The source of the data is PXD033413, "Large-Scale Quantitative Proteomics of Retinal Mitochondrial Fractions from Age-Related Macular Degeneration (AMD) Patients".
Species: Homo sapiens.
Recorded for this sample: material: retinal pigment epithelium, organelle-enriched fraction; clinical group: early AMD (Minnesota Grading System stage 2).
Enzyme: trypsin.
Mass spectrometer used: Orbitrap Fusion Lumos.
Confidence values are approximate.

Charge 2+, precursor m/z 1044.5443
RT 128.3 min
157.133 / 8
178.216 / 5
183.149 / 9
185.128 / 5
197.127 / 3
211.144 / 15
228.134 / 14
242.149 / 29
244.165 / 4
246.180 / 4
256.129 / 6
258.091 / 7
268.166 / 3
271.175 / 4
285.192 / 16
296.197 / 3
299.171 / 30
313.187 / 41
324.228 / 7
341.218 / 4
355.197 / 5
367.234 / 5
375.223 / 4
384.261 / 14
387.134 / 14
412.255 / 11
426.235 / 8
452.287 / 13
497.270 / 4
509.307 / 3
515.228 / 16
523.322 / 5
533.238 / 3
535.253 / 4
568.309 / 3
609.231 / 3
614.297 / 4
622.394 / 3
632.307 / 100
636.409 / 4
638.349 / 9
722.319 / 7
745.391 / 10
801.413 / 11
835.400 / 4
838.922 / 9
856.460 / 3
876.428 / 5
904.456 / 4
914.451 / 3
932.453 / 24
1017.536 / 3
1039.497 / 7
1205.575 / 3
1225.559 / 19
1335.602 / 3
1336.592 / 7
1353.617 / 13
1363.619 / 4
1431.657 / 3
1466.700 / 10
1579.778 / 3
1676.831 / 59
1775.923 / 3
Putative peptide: AIGAVPLIQGEYMIPC(+57.02)EKV 99%
Formula: C94H154N22O27S2; Theoretical neutral mass: 2087.0795 Da; Mass error: -2.6 ppm; Matched intensity: 80%; From protein: Cathepsin D (CTSD, P07339); Organism: Homo sapiens; Measured neutral mass: 2087.074 Da; Cleavage: one end was not made by the enzyme
Marked peaks: y2 at 246.180, y3 at 375.223, y4 at 535.253, y5 at 632.307, y6 at 745.391, y7 at 876.428, y8 at 1039.497, y10 at 1225.559, y11 at 1353.617, y12 at 1466.700, y13 at 1579.778, y14 at 1676.831, y14++ at 838.922, b2 at 185.128, b3 at 242.149, b4 at 313.187, b5 at 412.255, b6 at 509.307, b7 at 622.394, y5-H2O at 614.297, y11-H2O at 1335.602, y11-NH3 at 1336.592, a2 at 157.133, a4 at 285.192, a5 at 384.261, int(PL-CO) at 183.149, int(VP) at 197.127, int(PL) at 211.144, int(GAV) at 228.134, int(PC(+57.02)) at 258.091, int(AVP) at 268.166, int(IQG) at 299.171, int(PLI) at 324.228, int(IGAV) at 341.218, int(PC(+57.02)E) at 387.134, int(PLIQ) at 452.287, int(PC(+57.02)EK) at 515.228, int(PLIQGE) at 638.349